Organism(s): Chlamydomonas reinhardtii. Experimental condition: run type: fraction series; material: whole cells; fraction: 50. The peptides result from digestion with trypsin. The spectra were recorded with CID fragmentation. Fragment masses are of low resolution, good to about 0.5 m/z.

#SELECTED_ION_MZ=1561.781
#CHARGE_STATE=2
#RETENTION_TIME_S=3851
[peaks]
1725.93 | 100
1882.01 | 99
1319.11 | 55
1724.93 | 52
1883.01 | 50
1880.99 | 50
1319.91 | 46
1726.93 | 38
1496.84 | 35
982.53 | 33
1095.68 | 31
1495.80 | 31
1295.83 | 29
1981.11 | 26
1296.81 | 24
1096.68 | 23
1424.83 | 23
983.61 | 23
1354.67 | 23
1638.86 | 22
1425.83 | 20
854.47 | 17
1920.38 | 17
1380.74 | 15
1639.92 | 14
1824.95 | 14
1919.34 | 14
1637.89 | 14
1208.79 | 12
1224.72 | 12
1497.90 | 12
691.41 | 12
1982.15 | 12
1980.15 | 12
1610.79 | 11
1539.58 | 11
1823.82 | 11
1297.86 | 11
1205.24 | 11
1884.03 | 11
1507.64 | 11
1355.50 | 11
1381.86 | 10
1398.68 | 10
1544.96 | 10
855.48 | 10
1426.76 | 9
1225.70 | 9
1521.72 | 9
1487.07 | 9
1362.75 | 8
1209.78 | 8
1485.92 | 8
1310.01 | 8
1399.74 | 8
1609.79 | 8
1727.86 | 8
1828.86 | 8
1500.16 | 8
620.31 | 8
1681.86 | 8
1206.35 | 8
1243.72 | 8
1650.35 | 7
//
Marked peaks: [(620.31, "y5"), (691.41, "y6"), (854.47, "y7"), (855.48, "y7+i"), (982.53, "y8"), (983.61, "y8+i"), (1095.68, "y9"), (1096.68, "y9+i"), (1208.79, "y10"), (1209.78, "y10+i"), (1224.72, "b13-H2O"), (1225.70, "b13-H2O+i"), (1295.83, "y11"), (1296.81, "y11+i"), (1319.11, "y25²⁺"), (1354.67, "y26²⁺"), (1380.74, "b15-H2O or y27-H2O²⁺"), (1398.68, "b15"), (1399.74, "b15+i"), (1424.83, "y12"), (1425.83, "y12+i"), (1495.80, "y13"), (1496.84, "y13+i"), (1609.79, "b18-H2O"), (1637.89, "y15"), (1681.86, "b19-NH3"), (1724.93, "y16"), (1880.99, "y18"), (1980.15, "y19")]
Ranked matches: {"ATATAAPSELDDVGVSAAAESIIQYAINFAR": "very strong, 99%"}
Cleavages seen: 15 of 30
Protein match: ATP-dependent Clp protease ATP-binding subunit CLPT4, chloroplastic (CLPT4, A8J353)
Taxon: Chlamydomonas reinhardtii
Stretches of unproven order: A1-A5, P7-D12, G14-V15, I27-R31